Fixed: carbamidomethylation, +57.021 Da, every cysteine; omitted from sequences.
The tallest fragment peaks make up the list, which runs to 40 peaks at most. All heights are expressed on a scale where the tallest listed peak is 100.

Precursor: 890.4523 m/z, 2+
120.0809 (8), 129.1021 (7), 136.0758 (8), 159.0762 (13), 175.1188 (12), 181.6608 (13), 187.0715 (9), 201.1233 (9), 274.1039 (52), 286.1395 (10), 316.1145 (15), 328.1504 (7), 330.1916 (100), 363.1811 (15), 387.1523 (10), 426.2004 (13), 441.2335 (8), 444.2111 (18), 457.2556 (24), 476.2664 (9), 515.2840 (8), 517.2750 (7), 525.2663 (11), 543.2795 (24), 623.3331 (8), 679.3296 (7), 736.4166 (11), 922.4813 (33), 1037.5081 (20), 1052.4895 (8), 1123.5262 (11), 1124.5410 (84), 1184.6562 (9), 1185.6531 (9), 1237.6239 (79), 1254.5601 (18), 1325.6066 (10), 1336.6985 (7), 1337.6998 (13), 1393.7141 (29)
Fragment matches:
F immonium 120.0809
b2 159.0762
y1 175.1188
internal GE 187.0715
internal IS 201.1233
b3 274.1039
internal GDL 286.1395
y3 363.1811
b5-H2O 426.2004
b5 444.2111
y4 476.2664
a6 515.2840
b6-H2O 525.2663
b6 543.2795
y5 623.3331
y6 736.4166
y8 922.4813
y9 1037.5081
y10 1124.5410
y11 1237.6239
y12 1336.6985
y13 1393.7141
Possible sequences:
1. TGDLGVISDGELFIMGR - 99%
PTMs: none
Calculated monoisotopic mass: 1778.8873 Da
Precursor mass error: +1.6 ppm
Backbone bonds with an ion: 13 of 16
Protein's organism: Mycobacterium tuberculosis
Measured neutral mass: 1778.890 Da
Order taken from the database: T1-G2, G10-E11, M15-G16

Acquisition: Material from Mycobacterium tuberculosis H37Rv was analysed. The proteins had been digested by trypsin. MS used: Orbitrap Eclipse.